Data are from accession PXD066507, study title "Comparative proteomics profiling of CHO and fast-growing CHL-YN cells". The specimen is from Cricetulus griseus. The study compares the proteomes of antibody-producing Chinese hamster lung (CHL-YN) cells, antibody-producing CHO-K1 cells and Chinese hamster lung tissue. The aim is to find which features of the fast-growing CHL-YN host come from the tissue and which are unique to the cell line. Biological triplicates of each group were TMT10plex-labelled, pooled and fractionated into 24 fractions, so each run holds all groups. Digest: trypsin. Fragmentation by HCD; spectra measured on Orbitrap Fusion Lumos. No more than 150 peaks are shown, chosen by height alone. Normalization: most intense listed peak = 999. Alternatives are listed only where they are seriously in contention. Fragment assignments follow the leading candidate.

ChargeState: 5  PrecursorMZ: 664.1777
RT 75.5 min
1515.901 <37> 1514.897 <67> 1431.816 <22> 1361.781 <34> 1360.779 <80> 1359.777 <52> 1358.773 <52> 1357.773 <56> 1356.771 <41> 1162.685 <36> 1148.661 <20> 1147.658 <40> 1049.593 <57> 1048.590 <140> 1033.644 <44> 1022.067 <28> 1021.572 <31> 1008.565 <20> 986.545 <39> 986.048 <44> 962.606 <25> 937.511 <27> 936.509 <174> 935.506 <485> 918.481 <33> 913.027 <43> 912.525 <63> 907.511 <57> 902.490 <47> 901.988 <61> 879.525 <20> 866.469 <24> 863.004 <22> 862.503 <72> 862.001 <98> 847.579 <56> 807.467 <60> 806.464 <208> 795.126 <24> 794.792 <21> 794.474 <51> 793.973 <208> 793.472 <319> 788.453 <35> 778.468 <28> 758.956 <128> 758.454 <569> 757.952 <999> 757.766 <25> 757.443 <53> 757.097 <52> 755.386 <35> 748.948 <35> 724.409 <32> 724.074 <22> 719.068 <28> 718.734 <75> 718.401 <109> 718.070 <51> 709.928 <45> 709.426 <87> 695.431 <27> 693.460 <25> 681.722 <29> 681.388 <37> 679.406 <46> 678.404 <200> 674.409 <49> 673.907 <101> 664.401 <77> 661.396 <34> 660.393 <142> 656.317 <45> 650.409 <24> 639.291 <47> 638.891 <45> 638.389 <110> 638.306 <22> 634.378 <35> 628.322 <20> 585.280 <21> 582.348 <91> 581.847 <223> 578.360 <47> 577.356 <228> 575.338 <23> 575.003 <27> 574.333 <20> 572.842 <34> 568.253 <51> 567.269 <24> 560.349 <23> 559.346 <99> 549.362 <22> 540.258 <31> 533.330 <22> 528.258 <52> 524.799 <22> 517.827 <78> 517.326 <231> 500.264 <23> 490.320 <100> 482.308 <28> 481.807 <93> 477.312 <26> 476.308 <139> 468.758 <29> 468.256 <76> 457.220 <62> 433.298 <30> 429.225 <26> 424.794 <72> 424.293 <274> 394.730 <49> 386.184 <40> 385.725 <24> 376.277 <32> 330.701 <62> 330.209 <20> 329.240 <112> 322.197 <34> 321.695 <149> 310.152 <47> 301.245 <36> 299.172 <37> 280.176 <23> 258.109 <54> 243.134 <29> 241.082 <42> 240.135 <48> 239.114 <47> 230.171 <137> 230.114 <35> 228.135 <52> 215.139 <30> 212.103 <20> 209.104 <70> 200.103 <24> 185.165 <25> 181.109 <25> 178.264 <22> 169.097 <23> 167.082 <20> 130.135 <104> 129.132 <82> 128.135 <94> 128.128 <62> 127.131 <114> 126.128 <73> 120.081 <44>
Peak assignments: 376.277 y1 +K[+229.1629]; 433.298 y2 +G; 490.320 y3 +G; 847.579 y4 +K[+229.1629]; 424.293 y4^2; 962.606 y5 +D; 481.807 y5^2; 1033.644 y6 +A; 517.326 y6^2; 1162.685 y7 +E; 581.847 y7^2; 638.389 y8^2 +L; 673.907 y9^2 +A; 709.426 y10^2 +A; 1514.897 y11 +P; 757.952 y11^2; 793.472 y12^2 +A; 862.001 y13^2 +H; 575.003 y13^3; 912.525 y14^2 +T; 1021.572 y16^2 +AF; 681.388 y16^3; 724.074 y17^3 +Q; 757.097 y18^3 +V; 794.792 y19^3 +L; 329.240 b1 +[+229.1629]-V; 476.308 b2 +F; 577.356 b3 +T; 678.404 b4 +T; 806.464 b5 +Q; 935.506 b6 +E; 1048.590 b7 +L; 1147.658 b8 +V; 866.469 b13^2; 901.988 b14^2 +A; 572.842 y7-H2O^2; 748.948 y11-H2O^2; 559.346 b3-H2O; 660.393 b4-H2O; 788.453 b5-H2O; 918.481 b6-NH3; 301.245 a1; 549.362 a3; 650.409 a4; 778.468 a5; 907.511 a6; 169.097 internal-AP; 181.109 internal-HA-CO; 200.103 internal-QA; 209.104 internal-HA; 212.103 internal-TQ-H2O; 215.139 internal-EL-CO; 228.135 internal-VQ; 230.114 internal-TQ; 239.114 internal-TH; 240.135 internal-APA; 243.134 internal-EL; 258.109 internal-QE; 299.172 internal-VQA; 310.152 internal-THA; 386.184 internal-FTH; 457.220 internal-AFTH; 120.081 imm F; 230.171 tag ion; 126.128 reporter ion; 127.131 reporter ion; 128.128 reporter ion; 128.135 reporter ion; 129.132 reporter ion; 130.135 reporter ion; 424.794 y4^2 iso1; 477.312 b2 iso1; 482.308 y5^2 iso1; 517.827 y6^2 iso1; 560.349 b3-H2O iso1; 575.338 y13^3 iso1; 578.360 b3 iso1; 582.348 y7^2 iso1; 638.891 y8^2 iso1; 661.396 b4-H2O iso1; 674.409 y9^2 iso1; 679.406 b4 iso1; 681.722 y16^3 iso1; 709.928 y10^2 iso1; 724.409 y17^3 iso1; 758.454 y11^2 iso1; 758.956 y11^2 iso2; 793.973 y12^2 iso1; 794.474 y12^2 iso2; 795.126 y19^3 iso1; 807.467 b5 iso1; 862.503 y13^2 iso1; 863.004 y13^2 iso2; 902.490 b14^2 iso1; 913.027 y14^2 iso1; 936.509 b6 iso1; 937.511 b6 iso2; 1022.067 y16^2 iso1; 1049.593 b7 iso1; 1148.661 b8 iso1; 1515.901 y11 iso1
Assignment: [+229.1629]-VFTTQELVQAFTHAPAALEADK[+229.1629]GGK[+229.1629] [very high]
Mods: a TMT 6/10/11-plex tag on the N-terminus, a TMT 6/10/11-plex tag on K22 and a TMT 6/10/11-plex tag on K25
Mass error: +2.6 ppm
Cleavages seen: 23 of 24
From protein: Activator of 90 kDa heat shock protein ATPase homolog 1 (Ahsa1, G3H638)
Protein's organism: Cricetulus griseus